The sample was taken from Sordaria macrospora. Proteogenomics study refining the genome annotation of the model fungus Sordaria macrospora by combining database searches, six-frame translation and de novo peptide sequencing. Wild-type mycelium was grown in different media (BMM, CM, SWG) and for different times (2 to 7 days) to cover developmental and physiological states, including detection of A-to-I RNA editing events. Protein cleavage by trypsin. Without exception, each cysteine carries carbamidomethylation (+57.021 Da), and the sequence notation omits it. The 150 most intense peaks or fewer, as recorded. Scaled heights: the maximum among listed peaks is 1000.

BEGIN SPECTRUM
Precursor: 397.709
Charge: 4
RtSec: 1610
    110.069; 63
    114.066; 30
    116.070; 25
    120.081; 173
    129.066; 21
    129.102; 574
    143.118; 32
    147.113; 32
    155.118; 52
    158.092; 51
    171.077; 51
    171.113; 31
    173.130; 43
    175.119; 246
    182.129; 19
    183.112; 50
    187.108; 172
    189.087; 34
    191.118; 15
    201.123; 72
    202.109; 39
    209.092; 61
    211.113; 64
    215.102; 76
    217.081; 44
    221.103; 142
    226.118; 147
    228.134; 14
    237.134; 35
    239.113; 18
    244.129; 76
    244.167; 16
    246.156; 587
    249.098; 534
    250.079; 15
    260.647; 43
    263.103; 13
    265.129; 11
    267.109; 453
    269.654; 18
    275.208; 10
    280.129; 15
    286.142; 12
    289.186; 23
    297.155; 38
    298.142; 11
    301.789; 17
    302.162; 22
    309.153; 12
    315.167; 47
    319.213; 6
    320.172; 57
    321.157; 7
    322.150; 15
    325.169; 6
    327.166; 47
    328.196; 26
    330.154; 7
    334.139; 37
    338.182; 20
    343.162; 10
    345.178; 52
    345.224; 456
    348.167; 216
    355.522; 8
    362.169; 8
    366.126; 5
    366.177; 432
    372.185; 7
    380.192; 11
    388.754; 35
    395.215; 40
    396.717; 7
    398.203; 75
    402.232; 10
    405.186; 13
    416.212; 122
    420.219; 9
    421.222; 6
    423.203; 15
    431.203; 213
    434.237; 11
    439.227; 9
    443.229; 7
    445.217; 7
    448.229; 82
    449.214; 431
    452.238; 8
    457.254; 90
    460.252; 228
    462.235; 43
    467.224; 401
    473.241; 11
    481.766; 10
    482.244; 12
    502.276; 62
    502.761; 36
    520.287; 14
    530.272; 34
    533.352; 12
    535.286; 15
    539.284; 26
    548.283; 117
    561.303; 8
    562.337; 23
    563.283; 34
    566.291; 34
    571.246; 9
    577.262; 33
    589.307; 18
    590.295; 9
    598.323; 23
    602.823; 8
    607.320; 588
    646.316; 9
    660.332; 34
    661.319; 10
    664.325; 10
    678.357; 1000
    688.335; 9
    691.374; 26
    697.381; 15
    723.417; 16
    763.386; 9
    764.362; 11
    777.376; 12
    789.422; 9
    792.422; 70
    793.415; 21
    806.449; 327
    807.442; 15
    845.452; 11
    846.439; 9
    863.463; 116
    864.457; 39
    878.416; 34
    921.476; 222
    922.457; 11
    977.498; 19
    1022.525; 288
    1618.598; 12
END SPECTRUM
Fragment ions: 175.119 y_1 +R, 246.156 y_2 +A, 345.224 y_3 +V, 460.252 y_4 +D, 607.320 y_5 +F, 678.357 y_6 +A, 806.449 y_7 +K, 921.476 y_8 +D, 1022.525 y_9 +T, 561.303 y_10++ +V, 267.109 b_2 +EH, 366.177 b_3 +V, 467.224 b_4 +T, 566.291 b_5 +V, 448.229 b_12+++, 158.092 y_1-NH3, 328.196 y_3-NH3, 443.229 y_4-NH3, 589.307 y_5-H2O, 590.295 y_5-NH3, 789.422 y_7-NH3, 395.215 y_7-NH3++, 452.238 y_8-H2O++, 502.761 y_9-H2O++, 602.823 y_11-H2O++, 249.098 b_2-H2O, 348.167 b_3-H2O, 449.214 b_4-H2O, 548.283 b_5-H2O, 325.169 b_6-H2O++, 764.362 b_7-H2O, 482.244 b_9-H2O++, 239.113 a_2, 338.182 a_3, 439.227 a_4, 143.118 internal VA-CO, 171.113 internal VA, 173.130 internal VT-CO, 183.112 internal VT-H2O, 187.108 internal DV-CO, 189.087 internal TD-CO, 201.123 internal VT, 215.102 internal DV, 217.081 internal TD, 237.134 internal HV, 244.129 internal DK, 263.103 internal FD, 286.142 internal DVA, 315.167 internal DKA, 327.166 internal TDK-H2O, 334.139 internal AFD, 345.178 internal TDK, 362.169 internal FDV, 416.212 internal TDKA, 462.235 internal DKAF, 110.069 immonium H, 120.081 immonium F
Leading candidate: EHVTVTDKAFDVAR (prob. 99%)
PTMs: none | Calculated mass: 1586.8053 Da | Bonds covered: 12 of 13 | Protein match: Adenylosuccinate lyase (SMACR_05360, A0A8S8ZNG2) | Stretches of unproven order: E1-H2